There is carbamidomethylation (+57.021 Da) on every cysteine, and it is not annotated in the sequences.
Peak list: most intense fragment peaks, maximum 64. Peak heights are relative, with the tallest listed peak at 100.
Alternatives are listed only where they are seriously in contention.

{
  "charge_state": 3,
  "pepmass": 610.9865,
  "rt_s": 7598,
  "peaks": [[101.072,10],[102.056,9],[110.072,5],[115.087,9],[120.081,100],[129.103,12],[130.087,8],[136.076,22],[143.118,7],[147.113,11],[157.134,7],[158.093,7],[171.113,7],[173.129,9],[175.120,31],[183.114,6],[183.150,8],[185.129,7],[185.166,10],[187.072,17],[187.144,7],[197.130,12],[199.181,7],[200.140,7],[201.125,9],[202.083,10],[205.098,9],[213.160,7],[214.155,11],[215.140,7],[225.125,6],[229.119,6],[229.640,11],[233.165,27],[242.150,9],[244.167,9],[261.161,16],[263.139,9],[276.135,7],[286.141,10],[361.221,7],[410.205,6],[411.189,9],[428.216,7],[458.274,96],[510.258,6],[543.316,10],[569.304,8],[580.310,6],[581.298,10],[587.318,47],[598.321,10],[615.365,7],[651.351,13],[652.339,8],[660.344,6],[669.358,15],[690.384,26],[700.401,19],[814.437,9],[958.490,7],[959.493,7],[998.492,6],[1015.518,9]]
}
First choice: QLGEVAAFGGSNIEPSVR (confidence 99%)
Calculated monoisotopic mass: 1829.9272 Da; Cleavages seen: 12 of 17; Protein's organism: Homo sapiens; Neutral mass: 1829.938 Da
Ions assigned:
120.081,imm F
458.274,y4
587.318,y5
175.120,y1
700.401,y6
187.072,int(GE)
669.358,b7
651.351,b7-H2O
229.640,y4++
214.155,a2
202.083,int(SN)
101.072,a1
581.298,b6-NH3
598.321,b6
286.141,int(GEV)
814.437,y7
201.125,int(EV-CO)
1015.518,y10
411.189,b4-NH3
102.056,imm E
242.150,b2
205.098,int(FG)
569.304,y5-H2O
428.216,b4
143.118,int(LG-CO)
959.493,y9 isotope
158.093,y1-NH3
171.113,int(LG)
276.135,int(AFG)
958.490,y9
361.221,y3
998.492,y10-NH3
510.258,b5-NH3
229.119,int(EV)
580.310,b6-H2O
225.125,b2-NH3
410.205,b4-H2O

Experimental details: organism=Homo sapiens. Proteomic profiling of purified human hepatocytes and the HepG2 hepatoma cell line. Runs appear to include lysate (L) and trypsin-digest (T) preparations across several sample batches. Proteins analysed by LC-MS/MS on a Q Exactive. Experimental condition: method: Q Exactive, LC-MS/MS. Digest: trypsin. Fragmented using HCD.